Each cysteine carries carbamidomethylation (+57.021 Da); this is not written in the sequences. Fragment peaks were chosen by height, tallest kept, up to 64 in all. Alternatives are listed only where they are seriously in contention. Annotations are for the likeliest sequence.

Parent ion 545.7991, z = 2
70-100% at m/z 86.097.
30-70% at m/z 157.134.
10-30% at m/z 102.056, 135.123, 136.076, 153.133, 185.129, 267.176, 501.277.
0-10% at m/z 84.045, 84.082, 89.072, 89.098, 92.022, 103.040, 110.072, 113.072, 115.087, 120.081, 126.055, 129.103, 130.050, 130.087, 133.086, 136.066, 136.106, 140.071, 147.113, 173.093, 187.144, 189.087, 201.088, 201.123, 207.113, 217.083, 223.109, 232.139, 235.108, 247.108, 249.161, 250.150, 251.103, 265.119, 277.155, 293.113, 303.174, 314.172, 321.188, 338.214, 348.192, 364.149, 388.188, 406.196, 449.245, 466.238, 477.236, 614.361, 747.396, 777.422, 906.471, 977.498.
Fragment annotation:
y1 +K(+6): 153.13
y2 +N: 267.18
y3 +A: 338.21
y4 +Y: 501.28
y5 +L: 614.36
y6 +Y: 777.42
y7 +E: 906.47
y8 +A: 977.50
b2 +LA: 185.13
b3 +E: 314.17
b4 +Y: 477.24
y1-H2O: 135.12
y1-NH3: 136.11
y2-NH3: 250.15
y3-NH3: 321.19
a2: 157.13
int. AE-CO: 173.09
int. AE: 201.09
int. YA-CO: 207.11
int. YA: 235.11
int. YL-CO: 249.16
int. EY-CO: 265.12
int. YL: 277.16
int. EY: 293.11
int. LYA: 348.19
int. AEY: 364.15
int. EYL-H2O: 388.19
int. EYL: 406.20
Imm-E-H2O: 84.05
Imm-L/I: 86.10
Imm-E: 102.06
Imm-Y: 136.08
First choice: LAEYLYANK(+6) [99%]
Calculated mass: 1089.5802 Da | Mass error: +3.2 ppm | Bond coverage: 8 of 8 | Source protein: NAD-dependent malic enzyme, mitochondrial (Me2, Q99KE1) | Protein positions: 530-538 | Protein's organism: Mus musculus | Observed mass: 1089.584 Da

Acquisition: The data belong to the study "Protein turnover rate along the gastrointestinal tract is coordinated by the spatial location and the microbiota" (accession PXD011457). The sample was sourced from Mus musculus. Digestion protease: trypsin. Fragmentation mode: HCD.